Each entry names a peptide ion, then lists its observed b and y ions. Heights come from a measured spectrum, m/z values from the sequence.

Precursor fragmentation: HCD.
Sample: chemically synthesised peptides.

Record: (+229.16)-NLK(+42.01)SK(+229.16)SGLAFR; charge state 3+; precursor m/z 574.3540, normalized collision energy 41
m/z 175.119; intensity 999; ann y1
m/z 314.205; intensity 40; ann b3^2+
m/z 322.187; intensity 100; ann y2
m/z 344.213; intensity 569; ann b1
m/z 357.721; intensity 10; ann b4^2+
m/z 393.224; intensity 100; ann y3
m/z 457.297; intensity 220; ann b2
m/z 504.314; intensity 70; ann y7^2+
m/z 506.309; intensity 40; ann y4
m/z 536.350; intensity 160; ann b5^2+
m/z 547.830; intensity 130; ann y8^2+
m/z 563.330; intensity 120; ann y5
m/z 579.866; intensity 130; ann b6^2+
m/z 608.377; intensity 679; ann b7^2+
m/z 627.403; intensity 230; ann b3
m/z 632.882; intensity 150; ann y9^2+
m/z 650.362; intensity 140; ann y6
m/z 664.919; intensity 390; ann b8^2+
m/z 689.424; intensity 160; ann y10^2+
m/z 700.437; intensity 240; ann b9^2+
m/z 714.435; intensity 70; ann b4
m/z 773.971; intensity 190; ann b10^2+
m/z 1007.620; intensity 20; ann y7
m/z 1094.652; intensity 70; ann y8
m/z 1264.757; intensity 30; ann y9

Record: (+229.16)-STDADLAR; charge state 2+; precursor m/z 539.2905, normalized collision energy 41
m/z 175.119; intensity 579; ann y1
m/z 246.156; intensity 30; ann y2
m/z 317.202; intensity 40; ann b1
m/z 359.240; intensity 679; ann y3
m/z 418.250; intensity 30; ann b2
m/z 474.267; intensity 30; ann y4
m/z 533.277; intensity 410; ann b3
m/z 545.304; intensity 300; ann y5
m/z 604.314; intensity 130; ann b4
m/z 719.341; intensity 999; ann b5
m/z 761.379; intensity 30; ann y7
m/z 832.425; intensity 170; ann b6

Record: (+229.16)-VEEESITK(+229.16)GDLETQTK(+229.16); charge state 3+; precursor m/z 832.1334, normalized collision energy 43
m/z 329.239; intensity 679; ann b1
m/z 376.276; intensity 999; ann y1
m/z 458.281; intensity 609; ann b2
m/z 477.323; intensity 569; ann y2
m/z 587.324; intensity 460; ann b3
m/z 605.382; intensity 240; ann y3
m/z 687.898; intensity 140; ann b8^2+
m/z 706.430; intensity 450; ann y4
m/z 716.366; intensity 539; ann b4
m/z 739.435; intensity 70; ann y9^2+
m/z 773.922; intensity 569; ann b10^2+
m/z 789.959; intensity 60; ann y10^2+
m/z 803.398; intensity 689; ann b5
m/z 835.472; intensity 170; ann y5
m/z 894.985; intensity 100; ann b12^2+
m/z 916.482; intensity 180; ann b6
m/z 948.556; intensity 330; ann y6
m/z 1017.530; intensity 120; ann b7
m/z 1120.605; intensity 220; ann y8

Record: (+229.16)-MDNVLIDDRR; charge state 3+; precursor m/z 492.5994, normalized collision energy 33
m/z 166.114; intensity 999; ann y2^2+
m/z 175.119; intensity 320; ann y1
m/z 223.627; intensity 819; ann y3^2+
m/z 281.141; intensity 60; ann y4^2+
m/z 331.220; intensity 180; ann y2
m/z 337.683; intensity 100; ann y5^2+
m/z 361.211; intensity 80; ann b1
m/z 394.225; intensity 90; ann y6^2+
m/z 443.759; intensity 30; ann y7^2+
m/z 446.247; intensity 80; ann y3
m/z 476.238; intensity 330; ann b2
m/z 500.780; intensity 230; ann y8^2+
m/z 558.294; intensity 40; ann y9^2+
m/z 561.274; intensity 100; ann y4
m/z 590.281; intensity 879; ann b3
m/z 651.340; intensity 80; ann b9^2+
m/z 674.358; intensity 90; ann y5
m/z 689.349; intensity 669; ann b4
m/z 787.442; intensity 30; ann y6
m/z 802.433; intensity 260; ann b5
m/z 915.517; intensity 40; ann b6
m/z 1030.544; intensity 180; ann b7
m/z 1145.571; intensity 160; ann b8

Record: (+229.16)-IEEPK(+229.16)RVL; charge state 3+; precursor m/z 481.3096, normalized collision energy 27
m/z 132.102; intensity 50; ann y1
m/z 231.170; intensity 40; ann y2
m/z 343.254; intensity 80; ann b1
m/z 387.271; intensity 30; ann y3
m/z 421.295; intensity 999; ann y5^2+
m/z 472.297; intensity 310; ann b2
m/z 485.816; intensity 300; ann y6^2+
m/z 528.329; intensity 140; ann b5^2+
m/z 550.337; intensity 100; ann y7^2+
m/z 601.339; intensity 549; ann b3

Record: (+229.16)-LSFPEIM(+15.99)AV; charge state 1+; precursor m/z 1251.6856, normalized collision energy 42
m/z 189.123; intensity 10; ann y2
m/z 336.159; intensity 20; ann y3
m/z 343.254; intensity 699; ann b1
m/z 430.286; intensity 999; ann b2
m/z 577.355; intensity 370; ann b3
m/z 674.407; intensity 40; ann b4
m/z 803.450; intensity 180; ann b5
m/z 916.534; intensity 20; ann b6

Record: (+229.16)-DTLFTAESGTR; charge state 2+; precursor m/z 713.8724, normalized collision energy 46
m/z 175.119; intensity 939; ann y1
m/z 276.167; intensity 90; ann y2
m/z 333.188; intensity 120; ann y3
m/z 345.197; intensity 999; ann b1
m/z 420.220; intensity 549; ann y4
m/z 446.245; intensity 979; ann b2
m/z 549.263; intensity 60; ann y5
m/z 559.329; intensity 949; ann b3
m/z 620.300; intensity 100; ann y6
m/z 706.397; intensity 529; ann b4
m/z 721.348; intensity 80; ann y7
m/z 807.445; intensity 220; ann b5
m/z 868.416; intensity 100; ann y8
m/z 878.482; intensity 50; ann b6
m/z 981.500; intensity 60; ann y9
m/z 1082.548; intensity 90; ann y10

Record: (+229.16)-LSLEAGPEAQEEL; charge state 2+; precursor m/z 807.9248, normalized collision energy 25
m/z 132.102; intensity 190; ann y1
m/z 261.145; intensity 120; ann y2
m/z 343.254; intensity 90; ann b1
m/z 390.187; intensity 180; ann y3
m/z 430.286; intensity 60; ann b2
m/z 518.246; intensity 130; ann y4
m/z 543.370; intensity 180; ann b3
m/z 589.283; intensity 70; ann y5
m/z 672.413; intensity 709; ann b4
m/z 743.450; intensity 849; ann b5
m/z 800.472; intensity 999; ann b6
m/z 815.378; intensity 100; ann y7
m/z 872.400; intensity 110; ann y8
m/z 897.524; intensity 20; ann b7
m/z 943.437; intensity 60; ann y9
m/z 1026.567; intensity 779; ann b8
m/z 1072.479; intensity 10; ann y10
m/z 1097.604; intensity 779; ann b9
m/z 1225.663; intensity 529; ann b10
m/z 1354.705; intensity 290; ann b11
m/z 1483.748; intensity 10; ann b12

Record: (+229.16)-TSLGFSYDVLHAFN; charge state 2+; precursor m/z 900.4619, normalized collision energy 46
m/z 133.061; intensity 60; ann y1
m/z 280.129; intensity 30; ann y2
m/z 331.218; intensity 290; ann b1
m/z 418.250; intensity 470; ann b2
m/z 488.225; intensity 40; ann y4
m/z 531.334; intensity 380; ann b3
m/z 588.355; intensity 749; ann b4
m/z 735.424; intensity 519; ann b5
m/z 822.456; intensity 350; ann b6
m/z 985.519; intensity 60; ann b7
m/z 1100.546; intensity 999; ann b8
m/z 1199.615; intensity 100; ann b9